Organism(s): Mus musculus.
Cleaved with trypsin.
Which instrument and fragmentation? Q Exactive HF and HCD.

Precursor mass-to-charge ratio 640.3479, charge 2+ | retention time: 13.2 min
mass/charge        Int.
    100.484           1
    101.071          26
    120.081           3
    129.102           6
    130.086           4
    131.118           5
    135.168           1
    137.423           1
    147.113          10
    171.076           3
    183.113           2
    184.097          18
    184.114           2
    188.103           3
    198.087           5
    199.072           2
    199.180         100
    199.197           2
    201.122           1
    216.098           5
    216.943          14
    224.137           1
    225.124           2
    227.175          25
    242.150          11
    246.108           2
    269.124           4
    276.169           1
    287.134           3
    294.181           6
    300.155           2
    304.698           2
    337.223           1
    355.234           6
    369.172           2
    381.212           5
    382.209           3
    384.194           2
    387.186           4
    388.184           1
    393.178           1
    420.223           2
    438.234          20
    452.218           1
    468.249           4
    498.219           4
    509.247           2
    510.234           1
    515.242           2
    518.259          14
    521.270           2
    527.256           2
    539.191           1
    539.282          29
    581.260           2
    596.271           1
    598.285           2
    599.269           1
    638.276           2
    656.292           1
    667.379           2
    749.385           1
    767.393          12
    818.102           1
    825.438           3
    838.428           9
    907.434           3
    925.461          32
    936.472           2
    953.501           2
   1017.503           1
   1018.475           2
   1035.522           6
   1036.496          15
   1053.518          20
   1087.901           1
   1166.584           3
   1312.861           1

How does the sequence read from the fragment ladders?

A neutral mass of 1278.681 Da follows from the precursor at m/z 640.3479 with charge 2+.

y series, read from the C-terminus, starting from water plus a proton (19.018):
y1 147.113: +128.095 = K
y2 294.181: +147.068 = F
y3 381.212: +87.031 = S
y4 438.234: +57.022 = G
y5 539.282: +101.048 = T
y? 767.393: +228.111 = a mass that would fit D + L/I, or E + V, or M + P
y? 838.428: +71.035 = A
y? 925.461: +87.033 = S
y? 1053.518: +128.057 = Q
How far from the last y ion to MH+? 226.17 = a gap consistent with L/I + L/I

We read the b series from the N-terminus, starting from a proton (1.007):
b2 227.175: +226.168 = a gap consistent with L/I + L/I
b3 355.234: +128.059 = Q

Together the steps give [226.168]QSA[228.111]TGSFK, with each open stretch written as its mass.

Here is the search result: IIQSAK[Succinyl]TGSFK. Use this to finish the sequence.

226.168: II, 226.168 by calculation
228.111: K[Succinyl], 228.111 by calculation
The peptide's calculated mass is 1278.682 Da.

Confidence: high
Labelled peaks: 101.071 [imm(Q)]; 120.081 [imm(F)]; 129.102 [y1-H2O]; 130.086 [y1-NH3]; 147.113 [y1]; 188.103 [internal QS-CO]; 198.087 [internal QS-H2O]; 199.180 [a2]; 216.098 [internal QS]; 227.175 [b2]; 242.150 [internal IQ]; 246.108 [internal TGS]; 269.124 [internal QSA-H2O]; 276.169 [y2-H2O]; 287.134 [internal QSA]; 294.181 [y2]; 300.155 [internal AK[Succinyl]]; 337.223 [b3-H2O]; 355.234 [b3]; 381.212 [y3]; 387.186 [internal SAK[Succinyl]]; 393.178 [internal TGSF]; 420.223 [y4-H2O]; 438.234 [y4]; 515.242 [internal QSAK[Succinyl]]; 518.259 [y9-H2O^2]; 521.270 [y5-H2O]; 539.282 [y5]; 749.385 [y6-H2O]; 767.393 [y6]; 825.438 [b7-NH3]; 838.428 [y7]; 925.461 [y8]; 1036.496 [y9-NH3]; 1053.518 [y9]